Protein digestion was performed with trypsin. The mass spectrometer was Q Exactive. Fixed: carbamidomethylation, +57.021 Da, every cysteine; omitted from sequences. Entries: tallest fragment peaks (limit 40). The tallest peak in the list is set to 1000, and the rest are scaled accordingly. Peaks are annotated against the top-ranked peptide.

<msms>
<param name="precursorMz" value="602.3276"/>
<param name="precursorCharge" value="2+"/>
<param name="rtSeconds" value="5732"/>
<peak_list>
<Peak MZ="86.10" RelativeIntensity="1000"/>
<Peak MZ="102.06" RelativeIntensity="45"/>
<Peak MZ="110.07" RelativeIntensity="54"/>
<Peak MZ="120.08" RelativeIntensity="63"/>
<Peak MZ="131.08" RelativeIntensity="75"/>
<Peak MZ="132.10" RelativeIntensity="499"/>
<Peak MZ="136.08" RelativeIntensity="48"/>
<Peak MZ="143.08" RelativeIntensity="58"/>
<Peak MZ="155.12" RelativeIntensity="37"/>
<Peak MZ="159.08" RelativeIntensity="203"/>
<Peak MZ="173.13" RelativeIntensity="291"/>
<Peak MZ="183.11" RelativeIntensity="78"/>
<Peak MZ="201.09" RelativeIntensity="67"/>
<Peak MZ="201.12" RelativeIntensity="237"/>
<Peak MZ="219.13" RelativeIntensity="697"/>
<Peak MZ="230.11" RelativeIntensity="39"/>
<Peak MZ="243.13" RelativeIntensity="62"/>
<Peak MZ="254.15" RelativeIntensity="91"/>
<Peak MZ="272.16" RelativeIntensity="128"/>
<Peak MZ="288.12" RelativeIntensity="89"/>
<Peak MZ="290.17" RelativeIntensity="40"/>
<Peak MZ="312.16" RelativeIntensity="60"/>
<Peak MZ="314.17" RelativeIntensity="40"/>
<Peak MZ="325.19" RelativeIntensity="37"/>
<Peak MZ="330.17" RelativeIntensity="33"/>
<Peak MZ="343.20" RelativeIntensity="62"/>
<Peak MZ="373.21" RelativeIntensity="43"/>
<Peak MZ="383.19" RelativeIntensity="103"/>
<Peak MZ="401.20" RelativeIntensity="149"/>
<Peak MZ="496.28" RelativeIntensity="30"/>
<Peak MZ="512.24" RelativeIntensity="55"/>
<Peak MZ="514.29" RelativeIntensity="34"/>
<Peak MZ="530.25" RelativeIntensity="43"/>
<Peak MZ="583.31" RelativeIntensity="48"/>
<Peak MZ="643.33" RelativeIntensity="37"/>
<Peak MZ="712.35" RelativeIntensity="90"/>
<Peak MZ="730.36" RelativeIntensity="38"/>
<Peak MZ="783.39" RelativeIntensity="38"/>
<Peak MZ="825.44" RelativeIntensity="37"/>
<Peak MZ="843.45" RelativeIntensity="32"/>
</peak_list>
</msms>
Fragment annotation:
  132.10 y1
  219.13 y2
  290.17 y3
  201.12 b2
  272.16 b3
  401.20 b4
  514.29 b5
  643.33 b6
  730.36 b7
  843.45 b8
  343.20 y4-H2O
  183.11 b2-H2O
  254.15 b3-H2O
  383.19 b4-H2O
  496.28 b5-H2O
  712.35 b7-H2O
  825.44 b8-H2O
  173.13 a2
  373.21 a4
  131.08 internal SA-CO
  143.08 internal AA
  159.08 internal SA
  201.09 internal AE
  230.11 internal AAS
  243.13 internal EI
  288.12 internal SAE
  312.16 internal IES-H2O
  314.17 internal AEI
  330.17 internal IES
  86.10 L/I immonium
  102.06 E immonium
Peptide call: LSAEIESLAASL
How sure: 99%
Close rivals: n/a
Elemental formula: C52H90N12O20
Calculated mass: 1202.6394 Da
Error: +1.0 ppm
Bonds covered: 10 of 11
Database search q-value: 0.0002
Precursor neutral mass: 1202.641 Da
Stretches of unproven order: L1-S2